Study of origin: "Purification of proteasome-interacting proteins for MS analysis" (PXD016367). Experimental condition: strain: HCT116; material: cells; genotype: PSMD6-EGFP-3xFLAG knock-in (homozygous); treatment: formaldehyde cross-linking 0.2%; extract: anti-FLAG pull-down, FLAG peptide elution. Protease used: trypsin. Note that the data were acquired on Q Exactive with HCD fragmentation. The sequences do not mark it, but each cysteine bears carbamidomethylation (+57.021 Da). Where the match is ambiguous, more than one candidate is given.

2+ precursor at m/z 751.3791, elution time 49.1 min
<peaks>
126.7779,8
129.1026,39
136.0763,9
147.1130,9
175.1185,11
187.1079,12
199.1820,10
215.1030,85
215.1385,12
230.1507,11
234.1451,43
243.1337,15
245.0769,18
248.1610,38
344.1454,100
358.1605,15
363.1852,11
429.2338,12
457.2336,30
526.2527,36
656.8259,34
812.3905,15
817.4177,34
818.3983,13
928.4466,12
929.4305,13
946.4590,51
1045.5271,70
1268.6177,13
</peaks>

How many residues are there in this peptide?
13 residues in total.

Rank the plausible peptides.
VN[Deamidated]EIVETNRPDSK
Conf.: confident, 98%

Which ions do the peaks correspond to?
y1+ = 147.1130; y2+ = 234.1451; y7+ = 817.4177; y8+ = 946.4590; y9+ = 1045.5271; b2+ = 215.1030; b3+ = 344.1454; b4+ = 457.2336; b11+ = 1268.6177; y1-H2O+ = 129.1026; y8-H2O+ = 928.4466; y8-NH3+ = 929.4305; a2+ = 187.1079; a4+ = 429.2338; internal EI-CO = 215.1385; internal EI = 243.1337; internal N[Deamidated]E = 245.0769; internal N[Deamidated]EI = 358.1605

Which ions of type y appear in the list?
y1, y2, y7, y8 and y9.

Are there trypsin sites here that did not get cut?
None present.

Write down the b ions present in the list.
b2, b3, b4 and b11.